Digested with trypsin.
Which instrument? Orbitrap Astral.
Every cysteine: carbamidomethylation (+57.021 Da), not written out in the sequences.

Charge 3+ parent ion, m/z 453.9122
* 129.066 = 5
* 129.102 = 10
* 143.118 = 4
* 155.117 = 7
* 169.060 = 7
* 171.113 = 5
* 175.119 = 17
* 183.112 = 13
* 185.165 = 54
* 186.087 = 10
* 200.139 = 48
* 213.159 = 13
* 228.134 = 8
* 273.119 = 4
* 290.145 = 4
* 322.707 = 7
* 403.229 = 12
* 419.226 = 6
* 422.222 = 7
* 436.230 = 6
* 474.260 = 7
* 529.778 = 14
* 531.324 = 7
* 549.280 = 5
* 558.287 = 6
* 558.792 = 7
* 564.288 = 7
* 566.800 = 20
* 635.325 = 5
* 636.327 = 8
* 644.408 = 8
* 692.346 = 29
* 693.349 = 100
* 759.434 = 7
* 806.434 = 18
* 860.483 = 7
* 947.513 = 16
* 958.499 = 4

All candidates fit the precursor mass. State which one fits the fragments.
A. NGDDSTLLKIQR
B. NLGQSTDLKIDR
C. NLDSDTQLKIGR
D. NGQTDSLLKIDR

B = NLGQSTDLKIDR. The counts of b and y ions that match are 1 for A, 12 for B, 3 for C and 6 for D.

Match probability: 99%
Assignments: {"a2": 200.139, "y10++": 566.800, "y1": 175.119, "y8": 947.513, "y9-NH3++": 529.778, "y3": 403.229, "b2": 228.134, "y5": 644.408, "y4": 531.324, "y10-NH3++ M+1": 558.792, "y5++": 322.707, "y7": 860.483, "y6": 759.434, "y8++": 474.260, "y10-NH3++": 558.287, "y2": 290.145, "y2-NH3": 273.119}
Probable second peptide in the scan: VLGAQFNR (2+), giving b2 213.159, y3 436.230, y4 564.288, y5 635.325, y6 692.346